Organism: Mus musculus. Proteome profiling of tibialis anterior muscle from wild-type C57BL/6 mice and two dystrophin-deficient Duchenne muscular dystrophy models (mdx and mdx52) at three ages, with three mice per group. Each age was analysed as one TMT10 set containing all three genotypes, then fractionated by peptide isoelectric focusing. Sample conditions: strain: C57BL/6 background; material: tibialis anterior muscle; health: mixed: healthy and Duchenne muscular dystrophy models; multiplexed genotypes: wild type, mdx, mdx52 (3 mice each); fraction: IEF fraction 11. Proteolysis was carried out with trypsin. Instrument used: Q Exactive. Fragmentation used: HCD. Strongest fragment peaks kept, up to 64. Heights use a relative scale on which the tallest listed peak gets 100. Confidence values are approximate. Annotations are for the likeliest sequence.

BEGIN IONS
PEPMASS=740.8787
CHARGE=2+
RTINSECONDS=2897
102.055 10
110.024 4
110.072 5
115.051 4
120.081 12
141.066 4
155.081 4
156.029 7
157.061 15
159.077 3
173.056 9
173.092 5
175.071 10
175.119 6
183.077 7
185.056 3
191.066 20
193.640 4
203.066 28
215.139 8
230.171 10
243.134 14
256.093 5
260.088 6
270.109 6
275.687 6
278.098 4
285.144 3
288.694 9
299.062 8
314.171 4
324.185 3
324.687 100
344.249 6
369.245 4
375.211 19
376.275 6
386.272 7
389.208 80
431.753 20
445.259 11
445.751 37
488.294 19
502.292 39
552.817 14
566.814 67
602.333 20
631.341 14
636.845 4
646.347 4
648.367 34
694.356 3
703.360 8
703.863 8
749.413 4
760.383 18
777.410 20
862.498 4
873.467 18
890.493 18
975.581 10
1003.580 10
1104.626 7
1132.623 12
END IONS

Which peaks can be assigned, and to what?
b7^2+ (566.814), b6^2+ (502.292), b5^2+ (445.751), b3 (648.367), int SD (203.066), b4 (777.410), y2 (191.066), b8^2+ (602.333), b5 (890.493), b4-NH3 (760.383), b5-NH3 (873.467), int EI (243.134), b3-NH3 (631.341), imm F (120.081), b7 (1132.623), b6 (1003.580), int SD-CO (175.071), a6 (975.581), imm E (102.055), intact tag (230.171), y2-H2O (173.056), b10^2+ M+1 (703.863), b10^2+ (703.360), int EI-CO (215.139), a7 (1104.626), b1 (386.272), y3-H2O (260.088), int LEA (314.171), a5 (862.498), y3 (278.098), b9-H2O^2+ (636.845), int AS-H2O (141.066), a4 (749.413), b10-H2O^2+ (694.356), int AS (159.077), int SD-H2O (185.056)

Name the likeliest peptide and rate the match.
(tmt)-RFDEILEASDG (confidence 99%)

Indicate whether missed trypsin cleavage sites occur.
The enzyme failed to cut after R1, giving a count of 1.

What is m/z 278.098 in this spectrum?
The peak at m/z 278.098 comes from y3, that is, the last 3 residues (SDG), charge 1+.

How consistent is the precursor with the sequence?
Error +1.4 ppm vs. calculated m/z 740.8777.